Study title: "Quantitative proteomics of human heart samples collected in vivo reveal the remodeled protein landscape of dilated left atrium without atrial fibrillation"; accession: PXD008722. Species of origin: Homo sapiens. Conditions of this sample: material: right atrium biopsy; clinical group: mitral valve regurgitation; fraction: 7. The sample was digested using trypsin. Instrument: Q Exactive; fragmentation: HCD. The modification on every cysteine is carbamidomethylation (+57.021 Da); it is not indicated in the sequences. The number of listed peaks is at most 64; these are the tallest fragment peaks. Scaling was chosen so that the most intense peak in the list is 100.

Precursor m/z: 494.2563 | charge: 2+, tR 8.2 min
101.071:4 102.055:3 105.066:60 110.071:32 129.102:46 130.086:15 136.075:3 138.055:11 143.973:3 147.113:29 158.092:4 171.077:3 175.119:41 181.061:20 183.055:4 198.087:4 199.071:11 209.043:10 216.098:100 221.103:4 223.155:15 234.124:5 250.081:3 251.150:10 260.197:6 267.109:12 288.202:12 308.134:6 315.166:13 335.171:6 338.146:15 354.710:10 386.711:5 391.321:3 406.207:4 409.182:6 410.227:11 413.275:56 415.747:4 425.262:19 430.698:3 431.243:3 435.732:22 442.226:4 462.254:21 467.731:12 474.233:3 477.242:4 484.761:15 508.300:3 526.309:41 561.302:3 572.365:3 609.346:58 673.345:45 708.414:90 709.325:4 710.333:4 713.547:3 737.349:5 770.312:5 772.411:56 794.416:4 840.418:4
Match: SQVM[+15.9949]THLR - secure, 99%
PTMs: oxidation on M4
Theoretical neutral mass: 986.4967 Da
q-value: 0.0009
Neutral mass: 986.498 Da
Order not shown by the fragments: S1-Q2
Labelled peaks: b(2)+ at 216.098; y(6)-CH4SO+ at 708.414; y(5)-CH4SO+ at 609.346; y(6)+ at 772.411; y(5)+ at 673.345; y(1)+ at 175.119; y(4)+ at 526.309; H immonium at 110.071; precursor-CH4SO++ at 462.254; y(3)+ at 425.262; b(3)+ at 315.166; y(2)+ at 288.202; b(2)-NH3+ at 199.071; y(6)-CH4SO++ at 354.710; y(6)++ at 386.711; y(7)-NH3++ at 442.226; Q immonium at 101.071; b(2)-H2O+ at 198.087; y(1)-NH3+ at 158.092; y(4)-H2O+ at 508.300